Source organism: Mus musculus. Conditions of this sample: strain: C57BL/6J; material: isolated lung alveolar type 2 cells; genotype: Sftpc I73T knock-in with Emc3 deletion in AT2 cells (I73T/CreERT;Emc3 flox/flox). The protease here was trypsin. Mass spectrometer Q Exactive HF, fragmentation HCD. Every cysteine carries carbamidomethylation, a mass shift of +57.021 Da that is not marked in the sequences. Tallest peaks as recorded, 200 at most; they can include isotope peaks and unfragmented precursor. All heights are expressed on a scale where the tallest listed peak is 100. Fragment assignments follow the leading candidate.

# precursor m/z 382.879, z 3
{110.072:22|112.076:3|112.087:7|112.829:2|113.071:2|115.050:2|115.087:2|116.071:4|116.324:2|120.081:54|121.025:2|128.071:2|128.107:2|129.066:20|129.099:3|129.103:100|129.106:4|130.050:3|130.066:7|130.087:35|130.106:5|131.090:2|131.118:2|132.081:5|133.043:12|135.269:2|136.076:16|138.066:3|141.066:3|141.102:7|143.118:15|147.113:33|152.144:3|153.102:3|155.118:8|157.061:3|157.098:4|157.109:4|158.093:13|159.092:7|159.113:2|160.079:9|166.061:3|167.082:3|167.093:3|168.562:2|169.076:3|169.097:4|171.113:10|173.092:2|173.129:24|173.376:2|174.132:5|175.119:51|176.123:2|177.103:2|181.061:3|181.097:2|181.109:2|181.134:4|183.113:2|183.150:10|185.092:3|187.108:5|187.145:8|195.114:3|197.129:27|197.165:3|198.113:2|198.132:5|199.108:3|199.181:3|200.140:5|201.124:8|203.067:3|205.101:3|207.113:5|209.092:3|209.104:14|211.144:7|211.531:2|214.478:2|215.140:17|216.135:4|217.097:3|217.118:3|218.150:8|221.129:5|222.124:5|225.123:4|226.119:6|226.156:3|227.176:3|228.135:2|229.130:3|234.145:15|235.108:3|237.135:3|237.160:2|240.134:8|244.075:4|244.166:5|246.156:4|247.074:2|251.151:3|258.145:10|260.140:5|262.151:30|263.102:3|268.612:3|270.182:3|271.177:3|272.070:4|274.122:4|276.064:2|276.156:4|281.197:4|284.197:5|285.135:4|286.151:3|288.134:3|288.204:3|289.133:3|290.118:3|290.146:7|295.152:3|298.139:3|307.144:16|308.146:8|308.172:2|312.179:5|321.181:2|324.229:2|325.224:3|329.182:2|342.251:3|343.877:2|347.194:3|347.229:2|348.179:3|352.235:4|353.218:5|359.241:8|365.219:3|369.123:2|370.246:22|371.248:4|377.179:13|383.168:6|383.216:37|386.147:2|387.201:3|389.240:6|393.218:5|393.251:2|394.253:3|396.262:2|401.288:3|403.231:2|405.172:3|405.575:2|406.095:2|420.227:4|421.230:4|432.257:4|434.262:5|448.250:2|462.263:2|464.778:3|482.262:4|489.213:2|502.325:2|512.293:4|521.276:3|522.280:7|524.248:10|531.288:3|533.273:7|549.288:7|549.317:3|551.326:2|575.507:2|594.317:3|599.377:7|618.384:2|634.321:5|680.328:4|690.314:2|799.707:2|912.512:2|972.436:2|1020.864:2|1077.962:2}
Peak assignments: 147.113 (y1+); 234.145 (y2+); 347.229 (y3+); 434.262 (y4+); 549.288 (y5+); 680.328 (y6+); 200.140 (b2+); 370.246 (b4+); 129.103 (y1-H2O+); 130.087 (y1-NH3+); 216.135 (y2-H2O+); 217.118 (y2-NH3+); 183.113 (b2-NH3+); 281.197 (b3-H2O+); 141.102 (b3-H2O++); 352.235 (b4-H2O+); 353.218 (b4-NH3+); 348.179 (b7-H2O++); 342.251 (a4+); 131.090 (y1-NH3+ isotope); 371.248 (b4+ isotope)
Rank 1: KAVAPMDSLSK
Certainty: firm
PTMs: none
Formula: C49H87N13O16S
Explained intensity: 22%
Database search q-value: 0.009